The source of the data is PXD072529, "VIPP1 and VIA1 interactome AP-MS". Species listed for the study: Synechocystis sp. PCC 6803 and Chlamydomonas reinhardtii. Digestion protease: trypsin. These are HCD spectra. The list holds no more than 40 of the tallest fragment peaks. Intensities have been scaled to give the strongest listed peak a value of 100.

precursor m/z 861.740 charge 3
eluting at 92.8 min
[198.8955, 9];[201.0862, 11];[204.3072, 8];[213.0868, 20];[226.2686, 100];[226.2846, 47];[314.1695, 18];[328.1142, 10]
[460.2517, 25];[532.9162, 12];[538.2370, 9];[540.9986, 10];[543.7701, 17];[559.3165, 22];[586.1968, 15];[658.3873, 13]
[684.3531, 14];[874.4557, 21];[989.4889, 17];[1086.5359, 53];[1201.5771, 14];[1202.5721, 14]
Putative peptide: EALIEAGIDPDEEDPDSEVVGEVR [90%]
Modifications: none | Molecular formula: C108H171N27O46 | Monoisotopic mass: 2582.1872 Da | Intensity explained: 59% | Backbone bonds with an ion: 10 of 23 | Protein: Uncharacterized protein (CHLRE_01g024150v5, A8HQ14) | Position in protein: 334-357 | Species: Chlamydomonas reinhardtii | Precursor neutral mass: 2582.198 Da | Residues the ladder does not order: E1-A2, I4-G7, I8-E13, S17-E18, G21-R24
Marked peaks:
201.0862: b2
213.0868: internal-DP
314.1695: b3
328.1142: internal-DPD
460.2517: y4
543.7701: y10++
559.3165: y5
586.1968: internal-PDEED
658.3873: y6
684.3531: b7
874.4557: y8
989.4889: y9
1086.5359: y10
1201.5771: y11
1202.5721: y11 M+1